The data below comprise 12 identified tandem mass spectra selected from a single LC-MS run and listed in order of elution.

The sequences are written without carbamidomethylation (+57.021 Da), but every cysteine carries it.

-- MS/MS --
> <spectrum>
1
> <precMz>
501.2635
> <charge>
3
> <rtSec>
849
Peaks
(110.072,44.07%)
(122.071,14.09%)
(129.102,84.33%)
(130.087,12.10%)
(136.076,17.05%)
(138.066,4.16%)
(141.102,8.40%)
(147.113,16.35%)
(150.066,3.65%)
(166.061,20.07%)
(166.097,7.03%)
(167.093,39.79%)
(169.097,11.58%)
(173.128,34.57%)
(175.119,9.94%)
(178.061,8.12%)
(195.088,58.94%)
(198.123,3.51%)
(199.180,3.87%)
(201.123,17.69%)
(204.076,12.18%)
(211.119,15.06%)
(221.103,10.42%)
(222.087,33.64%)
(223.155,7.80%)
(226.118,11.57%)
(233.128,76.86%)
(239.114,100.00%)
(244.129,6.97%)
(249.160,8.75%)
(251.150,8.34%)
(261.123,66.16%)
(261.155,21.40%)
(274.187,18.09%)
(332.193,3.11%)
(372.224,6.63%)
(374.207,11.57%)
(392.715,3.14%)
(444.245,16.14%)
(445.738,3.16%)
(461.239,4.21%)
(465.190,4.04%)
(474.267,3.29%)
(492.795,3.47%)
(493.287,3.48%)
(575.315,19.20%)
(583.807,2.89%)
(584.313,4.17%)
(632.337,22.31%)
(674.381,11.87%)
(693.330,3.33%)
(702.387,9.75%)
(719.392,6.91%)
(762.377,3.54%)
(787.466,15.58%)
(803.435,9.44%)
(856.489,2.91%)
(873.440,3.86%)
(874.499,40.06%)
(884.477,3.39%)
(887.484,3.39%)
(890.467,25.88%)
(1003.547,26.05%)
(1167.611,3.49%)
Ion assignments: 110.072 H immonium | 129.102 y1-H2O | 130.087 y1-NH3 | 136.076 Y immonium | 147.113 y1 | 211.119 a2 | 221.103 b2-H2O | 239.114 b2 | 244.129 y2-NH3 | 261.155 y2 | 374.207 int. PYI | 445.738 y8^2 | 461.239 int. PYIS | 583.807 y10^2 | 584.313 y10^2 M+1 | 632.337 y11^2 | 702.387 y6 | 803.435 y7 | 873.440 y8-NH3 | 890.467 y8 | 1003.547 y9
Candidate peptides:
#1 THPYISTGLRDNK | confident
Probably co-isolated: KSLVTAEVR [z=2] - 175.119 y1 | 274.187 y2 | 474.267 y4 | 575.315 y5 | 674.381 y6 | 787.466 y7 | 874.499 y8

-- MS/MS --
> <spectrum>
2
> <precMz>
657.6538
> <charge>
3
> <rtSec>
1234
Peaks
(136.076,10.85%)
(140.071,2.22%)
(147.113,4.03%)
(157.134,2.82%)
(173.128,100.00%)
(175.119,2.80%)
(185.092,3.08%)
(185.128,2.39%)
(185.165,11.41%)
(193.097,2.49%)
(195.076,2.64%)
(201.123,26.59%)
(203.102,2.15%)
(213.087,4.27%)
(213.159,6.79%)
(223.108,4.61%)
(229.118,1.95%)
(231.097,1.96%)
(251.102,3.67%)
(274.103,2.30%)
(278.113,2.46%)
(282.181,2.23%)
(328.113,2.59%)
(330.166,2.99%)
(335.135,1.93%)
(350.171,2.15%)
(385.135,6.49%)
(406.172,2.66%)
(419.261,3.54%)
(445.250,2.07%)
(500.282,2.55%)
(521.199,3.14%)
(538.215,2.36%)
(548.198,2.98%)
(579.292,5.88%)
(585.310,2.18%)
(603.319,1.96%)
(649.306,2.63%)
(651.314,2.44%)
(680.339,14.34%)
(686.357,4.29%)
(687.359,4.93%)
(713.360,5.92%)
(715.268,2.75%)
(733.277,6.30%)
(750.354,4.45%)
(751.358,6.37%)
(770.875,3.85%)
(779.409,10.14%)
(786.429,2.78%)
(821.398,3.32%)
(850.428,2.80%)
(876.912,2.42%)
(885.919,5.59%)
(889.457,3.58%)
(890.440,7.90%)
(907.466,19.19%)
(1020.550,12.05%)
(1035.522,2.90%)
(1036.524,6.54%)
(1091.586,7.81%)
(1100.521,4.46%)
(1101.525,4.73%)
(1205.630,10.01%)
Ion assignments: 136.076 Y immonium | 147.113 y1 | 157.134 int. AI-CO | 173.128 a2 | 185.128 int. AI | 201.123 b2 | 203.102 int. ET-CO | 213.087 int. ET-H2O | 229.118 int. VE | 231.097 int. ET | 274.103 int. TDG | 278.113 int. YN | 330.166 b3 | 335.135 int. GYN | 406.172 int. GYNA | 419.261 y4 | 579.292 y5 | 603.319 y11^2 | 680.339 y6 | 713.360 y13^2 | 770.875 y14^2 | 779.409 y7 | 821.398 y15^2 | 876.912 y16-H2O^2 | 885.919 y16^2 | 889.457 y8-H2O | 890.440 y8-NH3 | 907.466 y8 | 1020.550 y9 | 1091.586 y10 | 1205.630 y11
Candidate peptides:
#1 TVETDGYNAIQVTCGSKK | confident

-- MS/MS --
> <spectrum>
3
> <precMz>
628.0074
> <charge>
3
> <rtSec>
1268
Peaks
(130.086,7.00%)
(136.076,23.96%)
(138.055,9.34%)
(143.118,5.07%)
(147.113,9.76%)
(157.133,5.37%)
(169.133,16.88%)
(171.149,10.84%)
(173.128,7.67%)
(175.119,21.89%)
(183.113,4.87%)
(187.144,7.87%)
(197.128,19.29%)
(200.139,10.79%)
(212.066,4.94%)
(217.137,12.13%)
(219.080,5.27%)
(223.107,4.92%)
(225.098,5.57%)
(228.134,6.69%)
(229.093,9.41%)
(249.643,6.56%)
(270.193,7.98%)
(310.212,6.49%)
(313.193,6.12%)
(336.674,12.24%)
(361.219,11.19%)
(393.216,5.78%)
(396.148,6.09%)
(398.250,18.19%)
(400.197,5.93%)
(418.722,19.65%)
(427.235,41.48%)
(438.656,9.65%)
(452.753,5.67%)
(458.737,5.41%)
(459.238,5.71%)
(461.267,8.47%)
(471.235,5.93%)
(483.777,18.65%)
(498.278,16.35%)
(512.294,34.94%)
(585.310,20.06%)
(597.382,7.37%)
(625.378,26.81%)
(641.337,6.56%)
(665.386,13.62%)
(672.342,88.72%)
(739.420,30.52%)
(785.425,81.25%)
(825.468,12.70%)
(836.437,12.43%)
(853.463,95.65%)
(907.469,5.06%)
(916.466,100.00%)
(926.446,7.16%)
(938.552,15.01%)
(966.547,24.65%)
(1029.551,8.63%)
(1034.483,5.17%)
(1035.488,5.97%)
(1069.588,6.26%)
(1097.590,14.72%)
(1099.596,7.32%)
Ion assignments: 175.119 y1 | 200.139 int. NL-CO | 225.098 int. SH | 228.134 int. NL | 229.093 int. NN | 249.643 y4^2 | 270.193 b2 | 313.193 b5^2 | 336.674 y6^2 | 361.219 y3 | 393.216 y7^2 | 398.250 b3 | 418.722 b7-NH3^2 | 427.235 b7^2 | 458.737 y8^2 | 459.238 y8^2 M+1 | 483.777 b8^2 | 498.278 y4 | 512.294 b4 | 585.310 y5 | 597.382 a5 | 625.378 b5 | 672.342 y6 | 739.420 b6 | 785.425 y7 | 825.468 a7 | 836.437 b7-NH3 | 853.463 b7 | 916.466 y8 | 938.552 a8 | 966.547 b8 | 1029.551 y9 | 1069.588 a9 | 1097.590 b9
Candidate peptides:
#1 RIQNLNNIMISSHSVR | confident
Probably co-isolated: YVHAVAESYGVPVILHTDHAAKK [z=4] - 147.113 y1 | 400.197 b3 | 471.235 b4 | 641.337 b6 | 907.469 y8

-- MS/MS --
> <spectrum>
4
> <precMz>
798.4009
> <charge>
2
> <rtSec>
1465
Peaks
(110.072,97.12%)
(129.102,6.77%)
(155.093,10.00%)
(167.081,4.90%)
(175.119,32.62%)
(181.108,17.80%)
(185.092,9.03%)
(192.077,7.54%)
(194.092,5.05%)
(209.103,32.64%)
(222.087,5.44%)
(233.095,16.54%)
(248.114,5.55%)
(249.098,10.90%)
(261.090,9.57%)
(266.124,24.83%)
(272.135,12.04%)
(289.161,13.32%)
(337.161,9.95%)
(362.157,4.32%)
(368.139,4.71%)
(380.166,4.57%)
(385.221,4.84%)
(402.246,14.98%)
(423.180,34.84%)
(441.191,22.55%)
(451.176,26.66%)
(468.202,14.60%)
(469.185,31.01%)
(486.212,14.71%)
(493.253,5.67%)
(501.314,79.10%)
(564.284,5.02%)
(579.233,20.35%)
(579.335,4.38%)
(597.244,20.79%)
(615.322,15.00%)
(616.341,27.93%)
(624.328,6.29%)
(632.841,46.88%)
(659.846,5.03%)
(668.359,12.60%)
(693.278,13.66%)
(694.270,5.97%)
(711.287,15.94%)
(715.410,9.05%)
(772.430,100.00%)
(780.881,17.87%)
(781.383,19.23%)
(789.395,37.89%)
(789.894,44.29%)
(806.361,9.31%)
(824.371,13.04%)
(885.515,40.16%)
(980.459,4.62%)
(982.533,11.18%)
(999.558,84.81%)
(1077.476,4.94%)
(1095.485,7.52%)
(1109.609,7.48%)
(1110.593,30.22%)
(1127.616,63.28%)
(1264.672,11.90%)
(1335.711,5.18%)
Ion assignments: 110.072 H immonium | 175.119 y1 | 181.108 int. AH-CO | 209.103 int. AH | 233.095 a2 | 261.090 b2 | 266.124 int. HQ | 272.135 y2-NH3 | 289.161 y2 | 337.161 int. AHQ | 380.166 int. HQN | 385.221 y3-NH3 | 402.246 y3 | 441.191 a4 | 451.176 b4-H2O | 468.202 int. MAHQ | 469.185 b4 | 493.253 int. HQNI | 501.314 y4 | 579.233 b5-H2O | 597.244 b5 | 616.341 y5 | 624.328 y11-NH3^2 | 632.841 y11^2 | 659.846 y12-NH3^2 | 668.359 y12^2 | 693.278 b6-H2O | 711.287 b6 | 715.410 y6 | 772.430 y7 | 789.395 precursor-H2O^2 | 789.894 precursor-NH3^2 | 806.361 b7-H2O | 824.371 b7 | 885.515 y8 | 980.459 b9 | 982.533 y9-NH3 | 999.558 y9 | 1077.476 b10-H2O | 1095.485 b10 | 1109.609 y10-H2O | 1110.593 y10-NH3 | 1127.616 y10 | 1264.672 y11 | 1335.711 y12
Candidate peptides:
#1 EMAHQNIGVDVLNR | confident

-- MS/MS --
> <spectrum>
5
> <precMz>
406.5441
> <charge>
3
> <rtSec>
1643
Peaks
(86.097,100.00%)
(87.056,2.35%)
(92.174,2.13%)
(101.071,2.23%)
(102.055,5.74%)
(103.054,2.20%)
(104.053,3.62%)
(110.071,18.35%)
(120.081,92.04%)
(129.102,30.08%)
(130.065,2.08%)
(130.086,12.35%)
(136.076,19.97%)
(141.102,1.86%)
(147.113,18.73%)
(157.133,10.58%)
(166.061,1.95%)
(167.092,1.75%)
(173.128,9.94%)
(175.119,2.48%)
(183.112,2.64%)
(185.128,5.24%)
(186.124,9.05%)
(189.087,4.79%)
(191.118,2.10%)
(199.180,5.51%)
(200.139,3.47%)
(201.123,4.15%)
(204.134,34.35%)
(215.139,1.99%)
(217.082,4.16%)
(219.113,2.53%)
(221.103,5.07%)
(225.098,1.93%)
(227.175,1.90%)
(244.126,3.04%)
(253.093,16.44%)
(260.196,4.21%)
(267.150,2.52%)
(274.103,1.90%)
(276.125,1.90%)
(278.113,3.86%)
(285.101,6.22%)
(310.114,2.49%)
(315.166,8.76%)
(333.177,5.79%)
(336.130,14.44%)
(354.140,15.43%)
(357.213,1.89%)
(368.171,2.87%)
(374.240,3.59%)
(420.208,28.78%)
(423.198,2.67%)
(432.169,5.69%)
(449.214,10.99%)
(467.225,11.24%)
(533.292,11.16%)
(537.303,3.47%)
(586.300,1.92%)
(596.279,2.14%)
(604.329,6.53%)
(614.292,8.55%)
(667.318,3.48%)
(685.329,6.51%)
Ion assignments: 86.097 L/I immonium | 102.055 E immonium | 110.071 H immonium | 120.081 F immonium | 129.102 y1-H2O | 130.086 y1-NH3 | 147.113 y1 | 157.133 int. AL-CO | 167.092 y3^2 | 173.128 int. LS-CO | 183.112 int. LS-H2O | 185.128 int. AL | 186.124 y2-H2O | 189.087 int. SE-CO | 191.118 int. FA-CO | 201.123 int. LS | 204.134 y2 | 215.139 int. TL | 217.082 int. SE | 219.113 int. FA | 225.098 a2 | 253.093 b2 | 267.150 y5^2 | 274.103 int. SEG | 315.166 y3-H2O | 333.177 y3 | 336.130 b3-H2O | 354.140 b3 | 420.208 y4 | 449.214 b4-H2O | 467.225 b4 | 533.292 y5 | 586.300 a5 | 596.279 b5-H2O | 604.329 y6 | 614.292 b5 | 667.318 b6-H2O | 685.329 b6
Candidate peptides:
#1 DHTLFALSEGK | confident

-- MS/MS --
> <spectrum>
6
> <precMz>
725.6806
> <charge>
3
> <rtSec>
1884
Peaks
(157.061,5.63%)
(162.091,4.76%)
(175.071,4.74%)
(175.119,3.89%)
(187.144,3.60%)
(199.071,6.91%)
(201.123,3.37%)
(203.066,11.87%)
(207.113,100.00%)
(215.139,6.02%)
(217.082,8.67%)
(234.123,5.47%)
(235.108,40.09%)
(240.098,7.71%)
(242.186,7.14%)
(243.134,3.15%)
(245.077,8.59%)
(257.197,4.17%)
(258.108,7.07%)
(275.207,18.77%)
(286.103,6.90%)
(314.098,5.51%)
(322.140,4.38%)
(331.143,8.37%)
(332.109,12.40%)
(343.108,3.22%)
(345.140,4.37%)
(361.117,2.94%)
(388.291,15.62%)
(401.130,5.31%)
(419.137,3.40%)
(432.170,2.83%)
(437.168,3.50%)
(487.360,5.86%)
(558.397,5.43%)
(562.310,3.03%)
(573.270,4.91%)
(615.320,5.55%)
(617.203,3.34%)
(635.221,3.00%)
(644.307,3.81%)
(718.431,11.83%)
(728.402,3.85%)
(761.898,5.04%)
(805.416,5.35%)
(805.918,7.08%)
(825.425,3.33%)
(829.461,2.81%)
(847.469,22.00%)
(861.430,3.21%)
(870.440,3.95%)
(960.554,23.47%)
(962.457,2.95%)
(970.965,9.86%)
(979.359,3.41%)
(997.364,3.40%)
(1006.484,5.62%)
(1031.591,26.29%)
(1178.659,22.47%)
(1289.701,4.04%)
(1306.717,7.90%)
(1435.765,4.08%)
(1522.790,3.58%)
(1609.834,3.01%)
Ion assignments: 157.061 int. SS-H2O | 175.071 int. SS | 199.071 int. ES-H2O | 203.066 int. SD | 207.113 a2 | 215.139 int. LE-CO | 217.082 int. ES | 235.108 b2 | 240.098 int. EQ-H2O | 242.186 int. IK | 243.134 int. LE | 245.077 int. DE | 257.197 y2-H2O | 258.108 int. EQ | 275.207 y2 | 314.098 int. SDE-H2O | 322.140 b3 | 331.143 int. CAV | 332.109 int. SDE | 343.108 int. ECA-H2O | 345.140 int. SEQ | 361.117 int. ECA | 388.291 y3 | 432.170 int. SSEQ | 437.168 b4 | 487.360 y4 | 558.397 y5 | 718.431 y6 | 761.898 y13^2 | 805.416 y14^2 | 805.918 y14^2 M+1 | 829.461 y7-H2O | 847.469 y7 | 861.430 y15-NH3^2 | 960.554 y8 | 962.457 y17-NH3^2 | 970.965 y17^2 | 979.359 b9-H2O | 1006.484 y18^2 | 1031.591 y9 | 1178.659 y10 | 1289.701 y11-NH3 | 1306.717 y11 | 1435.765 y12 | 1522.790 y13 | 1609.834 y14
Candidate peptides:
#1 YASDESSEQFALECAVIKK | confident

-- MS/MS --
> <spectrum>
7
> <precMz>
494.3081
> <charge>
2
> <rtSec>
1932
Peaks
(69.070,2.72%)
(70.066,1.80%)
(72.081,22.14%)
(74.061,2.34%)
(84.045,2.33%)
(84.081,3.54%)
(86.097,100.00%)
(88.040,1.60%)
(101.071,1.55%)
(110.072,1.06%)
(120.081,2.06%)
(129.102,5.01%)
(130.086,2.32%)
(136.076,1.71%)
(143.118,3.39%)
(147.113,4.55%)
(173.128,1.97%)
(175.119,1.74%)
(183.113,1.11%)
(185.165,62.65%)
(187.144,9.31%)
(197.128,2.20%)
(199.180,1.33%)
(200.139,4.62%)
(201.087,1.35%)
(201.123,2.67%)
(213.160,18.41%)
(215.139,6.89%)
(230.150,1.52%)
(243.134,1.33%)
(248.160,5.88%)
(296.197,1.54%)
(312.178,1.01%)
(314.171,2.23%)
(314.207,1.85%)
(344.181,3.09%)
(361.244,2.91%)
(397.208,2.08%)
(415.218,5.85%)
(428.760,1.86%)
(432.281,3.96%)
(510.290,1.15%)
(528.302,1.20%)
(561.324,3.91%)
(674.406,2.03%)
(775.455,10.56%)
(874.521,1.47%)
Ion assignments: 72.081 V immonium | 74.061 T immonium | 84.045 E-H2O immonium | 84.081 K-NH3 immonium | 86.097 L/I immonium | 129.102 y1-H2O | 130.086 y1-NH3 | 147.113 y1 | 173.128 int. VT-CO | 183.113 int. VT-H2O | 185.165 a2 | 187.144 int. TL-CO | 197.128 int. TL-H2O | 201.087 int. EA | 201.123 int. VT | 213.160 b2 | 215.139 int. TL | 230.150 y2-H2O | 243.134 int. LE | 248.160 y2 | 296.197 b3-H2O | 314.171 int. LEA | 314.207 b3 | 344.181 int. TLE | 361.244 y3 | 415.218 int. TLEA | 428.760 y8-H2O^2 | 432.281 y4 | 561.324 y5 | 674.406 y6 | 775.455 y7 | 874.521 y8
Candidate peptides:
#1 IVTLEALTK | confident

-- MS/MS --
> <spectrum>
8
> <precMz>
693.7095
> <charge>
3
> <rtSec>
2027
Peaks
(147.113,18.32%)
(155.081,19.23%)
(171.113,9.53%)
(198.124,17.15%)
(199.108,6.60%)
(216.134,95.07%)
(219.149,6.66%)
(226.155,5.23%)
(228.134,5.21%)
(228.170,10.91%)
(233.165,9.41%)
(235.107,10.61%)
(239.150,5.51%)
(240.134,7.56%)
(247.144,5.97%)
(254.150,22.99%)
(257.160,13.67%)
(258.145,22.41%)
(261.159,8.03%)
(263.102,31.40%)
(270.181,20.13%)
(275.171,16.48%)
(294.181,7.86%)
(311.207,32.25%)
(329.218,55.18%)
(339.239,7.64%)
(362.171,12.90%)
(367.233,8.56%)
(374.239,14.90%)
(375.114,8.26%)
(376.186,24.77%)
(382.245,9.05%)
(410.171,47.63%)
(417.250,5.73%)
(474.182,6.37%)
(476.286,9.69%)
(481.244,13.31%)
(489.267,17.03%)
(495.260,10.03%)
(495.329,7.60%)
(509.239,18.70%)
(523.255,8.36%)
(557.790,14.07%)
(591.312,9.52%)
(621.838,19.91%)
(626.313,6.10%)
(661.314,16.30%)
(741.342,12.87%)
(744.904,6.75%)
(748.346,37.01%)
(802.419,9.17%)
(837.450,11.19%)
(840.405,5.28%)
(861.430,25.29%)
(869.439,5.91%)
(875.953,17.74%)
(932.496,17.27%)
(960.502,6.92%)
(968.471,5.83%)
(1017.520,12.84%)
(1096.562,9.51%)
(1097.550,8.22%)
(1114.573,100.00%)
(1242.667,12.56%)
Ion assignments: 147.113 y1 | 155.081 int. PG | 198.124 b2-H2O | 199.108 b2-NH3 | 216.134 b2 | 219.149 int. FV-CO | 226.155 int. KP | 228.134 int. VQ | 228.170 int. VK | 233.165 int. IF-CO | 235.107 int. FD-CO | 247.144 int. FV | 254.150 int. PGV | 257.160 y2-H2O | 258.145 y2-NH3 | 261.159 int. IF | 263.102 int. FD | 270.181 int. GVI | 275.171 y2 | 311.207 b3-H2O | 329.218 b3 | 362.171 int. DFV | 367.233 int. PGVI | 374.239 y3 | 375.114 int. SGDD | 376.186 int. IFD | 382.245 int. VKPG | 410.171 int. FDF | 476.286 b4 | 489.267 y4 | 509.239 int. FDFV | 523.255 int. IFDF | 557.790 y11^2 | 591.312 b5 | 621.838 y12^2 | 661.314 y6 | 744.904 y14^2 | 748.346 y7 | 802.419 y15^2 | 837.450 b7 | 861.430 y8 | 875.953 y16^2 | 932.496 y17^2 | 960.502 y9 | 1017.520 y10 | 1096.562 y11-H2O | 1097.550 y11-NH3 | 1114.573 y11 | 1242.667 y12
Candidate peptides:
#1 SKIFDFVKPGVISGDDVQK | confident

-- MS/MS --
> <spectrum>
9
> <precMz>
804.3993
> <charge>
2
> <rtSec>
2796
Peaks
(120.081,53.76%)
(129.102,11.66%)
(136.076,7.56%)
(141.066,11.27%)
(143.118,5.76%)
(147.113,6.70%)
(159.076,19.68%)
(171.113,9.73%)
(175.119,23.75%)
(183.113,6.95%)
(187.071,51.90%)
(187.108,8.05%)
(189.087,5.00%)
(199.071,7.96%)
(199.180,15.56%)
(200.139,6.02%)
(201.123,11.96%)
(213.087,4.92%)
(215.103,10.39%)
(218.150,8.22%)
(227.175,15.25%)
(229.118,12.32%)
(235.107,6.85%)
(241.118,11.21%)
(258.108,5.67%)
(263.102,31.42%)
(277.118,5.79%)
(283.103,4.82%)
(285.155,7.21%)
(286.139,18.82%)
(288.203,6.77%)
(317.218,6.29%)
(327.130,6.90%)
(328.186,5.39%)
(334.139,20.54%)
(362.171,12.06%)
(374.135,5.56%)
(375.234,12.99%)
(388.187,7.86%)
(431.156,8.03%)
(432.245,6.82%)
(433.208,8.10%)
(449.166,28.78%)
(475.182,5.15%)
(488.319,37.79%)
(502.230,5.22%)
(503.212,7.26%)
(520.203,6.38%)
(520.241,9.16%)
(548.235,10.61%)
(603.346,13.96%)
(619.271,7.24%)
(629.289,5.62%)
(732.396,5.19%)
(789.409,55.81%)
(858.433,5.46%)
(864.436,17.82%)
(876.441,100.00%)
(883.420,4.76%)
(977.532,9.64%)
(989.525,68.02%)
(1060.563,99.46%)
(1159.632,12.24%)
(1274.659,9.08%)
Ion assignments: 120.081 F immonium | 143.118 int. VA-CO | 159.076 a2 | 171.113 int. VA | 175.119 y1 | 183.113 int. LS-H2O | 187.071 b2 | 187.108 int. DV-CO | 201.123 int. LS | 215.103 int. DV | 229.118 int. DL | 235.107 int. FD-CO | 263.102 int. FD | 277.118 int. EF | 286.139 int. DVA | 288.203 y2 | 334.139 b3 | 362.171 int. FDV | 375.234 y3 | 431.156 b4-H2O | 433.208 int. FDVA | 449.166 b4 | 488.319 y4 | 520.241 a5 | 548.235 b5 | 603.346 y5 | 619.271 b6 | 789.409 y7 | 858.433 y8-H2O | 876.441 y8 | 989.525 y9 | 1060.563 y10 | 1159.632 y11 | 1274.659 y12
Candidate peptides:
#1 GEFDVALSGEDLSLR | confident
Probably co-isolated: DTQGNLIGFEVDVAK [z=2] - 147.113 y1 | 218.150 y2 | 317.218 y3 | 432.245 y4 | 629.289 b6 | 977.532 y9

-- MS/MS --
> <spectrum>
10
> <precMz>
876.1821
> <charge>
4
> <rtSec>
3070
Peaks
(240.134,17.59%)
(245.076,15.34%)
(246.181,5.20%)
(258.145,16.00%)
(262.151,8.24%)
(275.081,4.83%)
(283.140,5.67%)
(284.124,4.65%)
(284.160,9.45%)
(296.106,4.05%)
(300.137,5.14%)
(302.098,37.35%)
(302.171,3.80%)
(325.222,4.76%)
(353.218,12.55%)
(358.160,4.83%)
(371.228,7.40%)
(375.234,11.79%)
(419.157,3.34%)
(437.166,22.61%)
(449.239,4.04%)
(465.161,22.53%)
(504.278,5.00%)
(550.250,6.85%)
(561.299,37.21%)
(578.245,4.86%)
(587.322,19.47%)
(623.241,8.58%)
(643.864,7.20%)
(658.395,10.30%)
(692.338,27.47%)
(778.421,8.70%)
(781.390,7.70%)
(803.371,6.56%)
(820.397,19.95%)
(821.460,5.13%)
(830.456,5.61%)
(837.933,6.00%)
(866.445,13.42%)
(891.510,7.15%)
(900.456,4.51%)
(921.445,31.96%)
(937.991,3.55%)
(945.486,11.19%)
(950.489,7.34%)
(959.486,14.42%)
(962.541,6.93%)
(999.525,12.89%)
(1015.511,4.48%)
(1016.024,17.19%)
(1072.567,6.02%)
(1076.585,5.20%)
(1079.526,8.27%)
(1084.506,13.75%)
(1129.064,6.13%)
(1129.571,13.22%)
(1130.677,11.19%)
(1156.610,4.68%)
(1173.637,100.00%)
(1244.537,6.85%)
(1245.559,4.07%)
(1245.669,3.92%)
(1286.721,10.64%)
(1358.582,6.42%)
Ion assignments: 262.151 y2 | 284.160 b3-H2O | 302.171 b3 | 375.234 y3 | 449.239 b4 | 504.278 y4 | 561.299 y5 | 692.338 y6 | 781.390 b14^2 | 803.371 y7-NH3 | 820.397 y7 | 837.933 b15^2 | 866.445 b16^2 | 900.456 b8 | 921.445 y8 | 959.486 b17^2 | 999.525 b9 | 1016.024 b18^2 | 1072.567 b19^2 | 1084.506 y9 | 1244.537 y10 | 1358.582 y11
Candidate peptides:
#1 STLFVQSHVPEHAQLGWLLNCYTQMGELSR | confident

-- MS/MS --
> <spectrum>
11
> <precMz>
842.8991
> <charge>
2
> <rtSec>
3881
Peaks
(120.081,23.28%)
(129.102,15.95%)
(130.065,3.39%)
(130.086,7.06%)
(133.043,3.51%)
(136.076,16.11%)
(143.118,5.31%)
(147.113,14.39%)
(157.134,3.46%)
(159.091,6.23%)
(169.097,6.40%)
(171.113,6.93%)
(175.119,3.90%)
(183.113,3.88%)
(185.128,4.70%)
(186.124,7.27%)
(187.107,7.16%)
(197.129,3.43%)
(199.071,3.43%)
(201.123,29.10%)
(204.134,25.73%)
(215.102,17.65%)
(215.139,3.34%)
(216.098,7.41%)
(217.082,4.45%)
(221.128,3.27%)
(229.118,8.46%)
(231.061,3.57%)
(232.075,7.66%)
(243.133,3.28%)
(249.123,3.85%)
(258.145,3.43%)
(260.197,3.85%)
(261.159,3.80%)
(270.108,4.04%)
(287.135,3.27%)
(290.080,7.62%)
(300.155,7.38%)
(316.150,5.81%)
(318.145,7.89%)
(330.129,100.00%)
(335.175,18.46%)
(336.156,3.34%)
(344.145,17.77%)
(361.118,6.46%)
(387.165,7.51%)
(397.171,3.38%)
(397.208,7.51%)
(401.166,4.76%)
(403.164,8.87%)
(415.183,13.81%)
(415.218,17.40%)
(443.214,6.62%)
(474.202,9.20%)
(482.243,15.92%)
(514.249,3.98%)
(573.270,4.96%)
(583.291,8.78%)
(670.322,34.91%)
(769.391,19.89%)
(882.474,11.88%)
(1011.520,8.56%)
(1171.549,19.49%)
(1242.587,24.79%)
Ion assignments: 120.081 F immonium | 129.102 y1-H2O | 130.086 y1-NH3 | 133.043 C(cam) immonium | 147.113 y1 | 157.134 int. IA-CO | 185.128 int. IA | 186.124 y2-H2O | 187.107 a2 | 201.123 int. DI-CO | 204.134 y2 | 215.102 b2 | 215.139 int. EL-CO | 221.128 int. TF-CO | 229.118 int. DI | 231.061 int. DD | 232.075 int. AC | 243.133 int. EL | 249.123 int. TF | 290.080 int. CE | 300.155 int. DIA | 318.145 y3-NH3 | 330.129 b3 | 335.175 y3 | 336.156 int. STF | 344.145 int. DDI | 361.118 int. ACE | 403.164 int. CEL | 415.183 int. DDIA | 415.218 a4 | 443.214 b4 | 474.202 int. IACE | 482.243 y4 | 514.249 b5 | 583.291 y5 | 670.322 y6 | 769.391 y7 | 882.474 y8 | 1011.520 y9 | 1171.549 y10 | 1242.587 y11
Candidate peptides:
#1 VDDIACELVSTFMGK | confident

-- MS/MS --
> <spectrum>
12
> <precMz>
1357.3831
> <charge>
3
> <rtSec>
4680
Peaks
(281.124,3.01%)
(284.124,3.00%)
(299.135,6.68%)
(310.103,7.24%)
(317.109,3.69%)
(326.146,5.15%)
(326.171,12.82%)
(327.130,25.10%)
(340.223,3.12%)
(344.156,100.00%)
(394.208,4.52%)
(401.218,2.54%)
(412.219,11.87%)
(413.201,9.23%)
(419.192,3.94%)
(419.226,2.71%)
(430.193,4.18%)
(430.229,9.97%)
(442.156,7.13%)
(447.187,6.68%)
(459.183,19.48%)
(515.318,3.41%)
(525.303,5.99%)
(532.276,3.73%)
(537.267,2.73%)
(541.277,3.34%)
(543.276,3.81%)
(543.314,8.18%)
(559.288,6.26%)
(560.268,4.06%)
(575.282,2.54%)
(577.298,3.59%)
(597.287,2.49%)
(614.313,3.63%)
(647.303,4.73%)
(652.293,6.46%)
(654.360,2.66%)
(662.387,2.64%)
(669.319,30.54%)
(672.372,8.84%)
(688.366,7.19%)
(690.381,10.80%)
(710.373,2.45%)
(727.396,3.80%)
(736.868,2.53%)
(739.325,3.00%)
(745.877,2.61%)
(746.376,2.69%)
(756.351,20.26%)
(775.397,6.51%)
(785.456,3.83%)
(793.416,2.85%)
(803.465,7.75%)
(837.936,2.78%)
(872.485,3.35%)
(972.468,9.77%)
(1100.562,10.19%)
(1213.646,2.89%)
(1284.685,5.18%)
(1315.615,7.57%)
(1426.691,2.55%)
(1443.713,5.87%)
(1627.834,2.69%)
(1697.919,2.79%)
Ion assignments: 284.124 int. PEG | 317.109 int. NSD | 326.146 y3-H2O | 326.171 int. PLD | 327.130 y3-NH3 | 344.156 y3 | 412.219 b5-H2O | 413.201 int. SPLD | 419.226 int. SAIF | 430.193 int. LNSD | 430.229 b5 | 442.156 y4-NH3 | 447.187 int. PEGY | 459.183 y4 | 515.318 a6 | 525.303 b6-H2O | 537.267 int. PLDPN | 543.314 b6 | 560.268 int. PEGYI | 647.303 int. PEGYIS | 652.293 y6-NH3 | 662.387 a7 | 669.319 y6 | 672.372 b7-H2O | 690.381 b7 | 739.325 y7-NH3 | 756.351 y7 | 785.456 b8-H2O | 803.465 b8 | 1315.615 y12 | 1426.691 y13-NH3 | 1443.713 y13 | 1627.834 y15
Candidate peptides:
#1 TGLSAIFIGNTAENTLALLNSDILALKPEGYISPLDPNN | probable

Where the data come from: Sampled organism(s): Aliivibrio salmonicida LFI1238. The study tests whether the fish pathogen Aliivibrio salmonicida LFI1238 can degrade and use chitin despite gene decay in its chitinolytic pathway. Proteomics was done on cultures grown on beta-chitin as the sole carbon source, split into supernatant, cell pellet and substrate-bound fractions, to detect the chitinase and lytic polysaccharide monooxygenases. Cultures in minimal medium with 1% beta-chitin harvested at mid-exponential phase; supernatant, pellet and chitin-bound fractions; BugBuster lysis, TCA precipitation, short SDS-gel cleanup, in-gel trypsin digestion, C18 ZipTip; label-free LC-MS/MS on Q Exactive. The sample: strain: LFI1238; medium: minimal medium with 1% beta-chitin as sole carbon source; time: mid-exponential phase. The enzyme used for digestion was trypsin. Acquisition: HCD on Q Exactive.